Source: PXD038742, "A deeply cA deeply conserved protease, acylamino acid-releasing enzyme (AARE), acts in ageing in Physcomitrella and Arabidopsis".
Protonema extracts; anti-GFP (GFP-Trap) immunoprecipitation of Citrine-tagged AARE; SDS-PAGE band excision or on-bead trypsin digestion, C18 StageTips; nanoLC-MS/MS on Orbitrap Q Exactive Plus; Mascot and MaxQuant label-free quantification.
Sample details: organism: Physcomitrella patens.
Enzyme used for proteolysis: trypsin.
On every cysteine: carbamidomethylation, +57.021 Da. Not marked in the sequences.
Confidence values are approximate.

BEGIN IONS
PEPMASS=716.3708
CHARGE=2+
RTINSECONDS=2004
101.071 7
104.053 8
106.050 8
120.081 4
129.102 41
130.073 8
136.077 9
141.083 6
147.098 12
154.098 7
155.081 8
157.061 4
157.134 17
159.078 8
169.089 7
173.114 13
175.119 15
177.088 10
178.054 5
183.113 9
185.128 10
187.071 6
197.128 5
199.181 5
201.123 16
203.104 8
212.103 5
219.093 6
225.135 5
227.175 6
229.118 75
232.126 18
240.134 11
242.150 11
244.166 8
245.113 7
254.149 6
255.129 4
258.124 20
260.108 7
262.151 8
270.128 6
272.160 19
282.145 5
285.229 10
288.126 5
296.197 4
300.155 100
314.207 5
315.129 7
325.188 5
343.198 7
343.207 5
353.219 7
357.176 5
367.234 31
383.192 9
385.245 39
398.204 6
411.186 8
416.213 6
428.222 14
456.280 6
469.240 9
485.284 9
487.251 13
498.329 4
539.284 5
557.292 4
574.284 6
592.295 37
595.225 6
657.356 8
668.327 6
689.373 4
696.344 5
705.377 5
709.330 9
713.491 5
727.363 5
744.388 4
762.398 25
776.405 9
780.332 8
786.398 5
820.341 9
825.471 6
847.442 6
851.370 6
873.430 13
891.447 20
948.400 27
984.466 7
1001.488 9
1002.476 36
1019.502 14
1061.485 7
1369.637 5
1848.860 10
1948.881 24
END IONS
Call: LDAIQEGIKEGTAS
Conf.: near certain, 99%
Modified residues: none
Formula: C60H102N16O24
Mass error: +1.2 ppm
Intensity explained: 38%
Bond coverage: 9 of 13
From protein: ATP synthase epsilon chain, chloroplastic (atpE, Q6YXR2)
Location: 127-140
Residues whose order the peaks leave open: L1-D2, K9-T12
Annotation: immonium Q = 101.071 | y1 = 106.050 | y2-H2O = 159.078 | y2 = 177.088 | a2 = 201.123 | b2 = 229.118 | a3 = 272.160 | b3-H2O = 282.145 | b3 = 300.155 | internal QEG = 315.129 | internal KEGT = 416.213 | y6-H2O = 574.284 | y6 = 592.295 | y7 = 705.377 | b7 = 727.363 | y8-H2O = 744.388 | y8 = 762.398 | y9-H2O = 873.430 | y9 = 891.447 | y10-H2O = 1001.488 | y10-NH3 = 1002.476 | y10 = 1019.502